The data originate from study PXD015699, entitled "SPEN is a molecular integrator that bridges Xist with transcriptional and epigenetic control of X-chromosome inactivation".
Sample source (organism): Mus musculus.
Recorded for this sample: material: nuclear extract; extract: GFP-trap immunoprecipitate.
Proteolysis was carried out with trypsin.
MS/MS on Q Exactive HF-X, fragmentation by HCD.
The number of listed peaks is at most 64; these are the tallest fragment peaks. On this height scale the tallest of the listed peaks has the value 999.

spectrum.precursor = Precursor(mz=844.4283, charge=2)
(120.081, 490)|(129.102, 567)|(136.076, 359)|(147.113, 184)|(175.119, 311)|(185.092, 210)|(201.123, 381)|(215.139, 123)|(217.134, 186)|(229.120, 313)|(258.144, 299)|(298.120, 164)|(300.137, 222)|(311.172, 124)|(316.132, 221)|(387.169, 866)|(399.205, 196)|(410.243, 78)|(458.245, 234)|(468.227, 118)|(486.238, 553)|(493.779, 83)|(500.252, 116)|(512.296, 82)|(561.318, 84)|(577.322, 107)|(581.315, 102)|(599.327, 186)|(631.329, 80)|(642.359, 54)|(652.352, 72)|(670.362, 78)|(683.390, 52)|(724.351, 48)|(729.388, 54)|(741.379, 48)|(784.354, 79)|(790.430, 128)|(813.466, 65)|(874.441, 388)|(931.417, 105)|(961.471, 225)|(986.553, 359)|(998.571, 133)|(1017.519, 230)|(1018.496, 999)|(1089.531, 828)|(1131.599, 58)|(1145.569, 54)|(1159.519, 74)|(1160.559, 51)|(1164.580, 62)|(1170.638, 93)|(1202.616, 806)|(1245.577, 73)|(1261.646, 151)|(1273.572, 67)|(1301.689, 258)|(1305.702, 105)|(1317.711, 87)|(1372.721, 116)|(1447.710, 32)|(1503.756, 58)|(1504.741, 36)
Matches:
1. SPMAVLAGSPSESWLR | 0.99
Formula: C74H118N20O23S
Theoretical neutral mass: 1686.8399 Da
Mass error: +1.2 ppm
Intensity explained: 55%
Bond coverage: 10 of 15
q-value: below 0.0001
Species: Mus musculus
Observed mass: 1686.842 Da
Order not shown by the fragments: S1-P2, P10-E12, S13-L15
Peak labels:
(120.081, 490) (n/a)|(129.102, 567) (n/a)|(136.076, 359) (n/a)|(147.113, 184) (n/a)|(175.119, 311) (y1)|(185.092, 210) (b2)|(201.123, 381) (n/a)|(215.139, 123) (n/a)|(217.134, 186) (n/a)|(229.120, 313) (n/a)|(258.144, 299) (n/a)|(298.120, 164) (b3-18)|(300.137, 222) (PMA internal)|(311.172, 124) (n/a)|(316.132, 221) (b3)|(387.169, 866) (b4)|(399.205, 196) (PMAV internal)|(410.243, 78) (n/a)|(458.245, 234) (a5)|(468.227, 118) (b5-18)|(486.238, 553) (b5)|(493.779, 83) (n/a)|(500.252, 116) (n/a)|(512.296, 82) (n/a)|(561.318, 84) (y4)|(577.322, 107) (n/a)|(581.315, 102) (b6-18)|(599.327, 186) (b6)|(631.329, 80) (n/a)|(642.359, 54) (n/a)|(652.352, 72) (b7-18)|(670.362, 78) (b7)|(683.390, 52) (n/a)|(724.351, 48) (n/a)|(729.388, 54) (n/a)|(741.379, 48) (n/a)|(784.354, 79) (n/a)|(790.430, 128) (n/a)|(813.466, 65) (n/a)|(874.441, 388) (y7)|(931.417, 105) (n/a)|(961.471, 225) (y8)|(986.553, 359) (n/a)|(998.571, 133) (n/a)|(1017.519, 230) (n/a)|(1018.496, 999) (y9)|(1089.531, 828) (y10)|(1131.599, 58) (n/a)|(1145.569, 54) (n/a)|(1159.519, 74) (n/a)|(1160.559, 51) (n/a)|(1164.580, 62) (n/a)|(1170.638, 93) (n/a)|(1202.616, 806) (y11)|(1245.577, 73) (n/a)|(1261.646, 151) (n/a)|(1273.572, 67) (n/a)|(1301.689, 258) (y12)|(1305.702, 105) (n/a)|(1317.711, 87) (n/a)|(1372.721, 116) (y13)|(1447.710, 32) (n/a)|(1503.756, 58) (y14)|(1504.741, 36) (n/a)